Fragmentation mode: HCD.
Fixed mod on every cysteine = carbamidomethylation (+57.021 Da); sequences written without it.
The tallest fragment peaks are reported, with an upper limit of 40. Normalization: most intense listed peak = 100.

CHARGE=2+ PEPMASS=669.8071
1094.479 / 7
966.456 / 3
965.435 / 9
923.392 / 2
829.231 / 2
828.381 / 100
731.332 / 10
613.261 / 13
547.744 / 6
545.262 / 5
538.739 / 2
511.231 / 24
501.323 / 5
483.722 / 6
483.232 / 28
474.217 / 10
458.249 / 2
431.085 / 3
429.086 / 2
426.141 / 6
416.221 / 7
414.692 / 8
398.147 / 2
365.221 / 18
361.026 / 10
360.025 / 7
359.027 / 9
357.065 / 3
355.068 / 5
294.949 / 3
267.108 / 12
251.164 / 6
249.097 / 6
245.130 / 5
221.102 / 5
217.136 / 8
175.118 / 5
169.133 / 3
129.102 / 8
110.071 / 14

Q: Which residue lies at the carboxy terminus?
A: Arginine, written R.

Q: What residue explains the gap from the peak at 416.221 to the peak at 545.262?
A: The interval measures 129.041 and matches glutamate (E), residue mass 129.043.

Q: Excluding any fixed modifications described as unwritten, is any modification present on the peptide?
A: None.

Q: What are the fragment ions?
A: y1 175.118 | y4 416.221 | y5 545.262 | y7 731.332 | y8 828.381 | y8(2+) 414.692 | y9 965.435 | y9(2+) 483.232 | y10 1094.479 | y10(2+) 547.744 | y11(2+) 613.261 | b2 245.130 | b4 511.231 | b8 923.392 | y9-H2O(2+) 474.217 | y10-H2O(2+) 538.739 | a2 217.136 | int EH-H2O 249.097 | int EH 267.108 | int MEH 398.147 | immonium H 110.071

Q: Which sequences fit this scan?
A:
1. IMEHPGEESPGR, 99%